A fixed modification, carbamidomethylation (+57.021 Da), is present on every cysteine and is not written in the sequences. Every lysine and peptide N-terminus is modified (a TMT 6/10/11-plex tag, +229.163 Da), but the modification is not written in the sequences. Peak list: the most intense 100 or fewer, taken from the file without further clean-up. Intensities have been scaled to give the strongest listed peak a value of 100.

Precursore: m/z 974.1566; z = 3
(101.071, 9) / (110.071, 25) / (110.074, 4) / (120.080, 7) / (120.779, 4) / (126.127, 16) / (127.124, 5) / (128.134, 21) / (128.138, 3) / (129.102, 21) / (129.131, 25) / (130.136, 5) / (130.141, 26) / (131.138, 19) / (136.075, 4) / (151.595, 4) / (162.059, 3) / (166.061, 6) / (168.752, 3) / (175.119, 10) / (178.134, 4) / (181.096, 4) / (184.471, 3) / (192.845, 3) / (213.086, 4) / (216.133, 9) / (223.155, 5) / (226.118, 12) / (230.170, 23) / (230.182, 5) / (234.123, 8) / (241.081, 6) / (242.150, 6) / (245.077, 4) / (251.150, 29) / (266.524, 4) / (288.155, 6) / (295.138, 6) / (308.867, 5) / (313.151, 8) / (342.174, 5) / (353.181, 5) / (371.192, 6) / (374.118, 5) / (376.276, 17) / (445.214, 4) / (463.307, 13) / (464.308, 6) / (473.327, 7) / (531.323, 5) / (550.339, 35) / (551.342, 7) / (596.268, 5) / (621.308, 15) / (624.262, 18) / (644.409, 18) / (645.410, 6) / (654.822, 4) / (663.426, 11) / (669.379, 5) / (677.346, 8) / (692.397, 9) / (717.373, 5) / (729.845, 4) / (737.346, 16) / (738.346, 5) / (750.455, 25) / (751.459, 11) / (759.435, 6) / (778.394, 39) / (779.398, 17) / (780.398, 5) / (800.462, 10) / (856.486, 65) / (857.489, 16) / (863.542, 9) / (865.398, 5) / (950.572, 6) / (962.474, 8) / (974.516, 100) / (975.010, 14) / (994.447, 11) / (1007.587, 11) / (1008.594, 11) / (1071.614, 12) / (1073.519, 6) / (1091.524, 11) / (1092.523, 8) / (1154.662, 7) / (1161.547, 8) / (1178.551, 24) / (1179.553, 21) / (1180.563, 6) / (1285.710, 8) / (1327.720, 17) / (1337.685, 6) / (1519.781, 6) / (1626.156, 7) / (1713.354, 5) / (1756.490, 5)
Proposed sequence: SQMTTPSESPQSFEFGSLSISSK
Reliability: 99%
PTMs: only the fixed ones; Molecular formula: C121[13C]8H204N28[15N]2O44S; Calculated monoisotopic mass: 2919.4577 Da; Precursor error: -3.3 ppm; Backbone bonds with an ion: 14 of 22; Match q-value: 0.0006; Protein match: Protein 4.1 (EPB41, A0ABI7ZZS3); Taxon: Felis catus; Observed mass: 2919.448 Da
Peak assignments:
- imm(Q), 101.071
- imm(F), 120.080
- tag reporter, 126.127
- tag reporter, 127.124
- tag reporter, 128.134
- tag reporter, 128.138
- tag reporter, 129.131
- tag reporter, 130.136
- tag reporter, 130.141
- tag reporter, 131.138
- y(2)-H2O^2+, 223.155
- tag ion, 230.170
- int(SLS), 288.155
- int(SPQ-H2O), 295.138
- int(SPQ), 313.151
- y(1), 376.276
- y(2), 463.307
- y(2) 13C, 464.308
- y(3), 550.339
- y(3) 13C, 551.342
- y(4)-H2O, 645.410
- y(4), 663.426
- b(4), 677.346
- y(5), 750.455
- y(5) 13C, 751.459
- b(5), 778.394
- b(5) 13C, 779.398
- b(5) 13C2, 780.398
- y(6), 863.542
- y(7), 950.572
- b(7), 962.474
- y(8), 1007.587
- y(8) 13C, 1008.594
- b(8)-H2O, 1073.519
- b(8), 1091.524
- b(8) 13C, 1092.523
- y(9), 1154.662
- b(9), 1178.551
- b(9) 13C, 1179.553
- b(9) 13C2, 1180.563

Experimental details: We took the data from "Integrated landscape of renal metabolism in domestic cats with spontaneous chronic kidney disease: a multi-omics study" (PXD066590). Sample: Felis catus. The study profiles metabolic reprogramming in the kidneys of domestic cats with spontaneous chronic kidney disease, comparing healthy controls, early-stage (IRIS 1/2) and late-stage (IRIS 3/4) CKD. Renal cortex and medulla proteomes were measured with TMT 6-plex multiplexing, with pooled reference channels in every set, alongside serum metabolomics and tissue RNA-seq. The sample: material: kidney cortex. Proteolytic enzyme: trypsin. For these measurements the instrument was Orbitrap Fusion Lumos.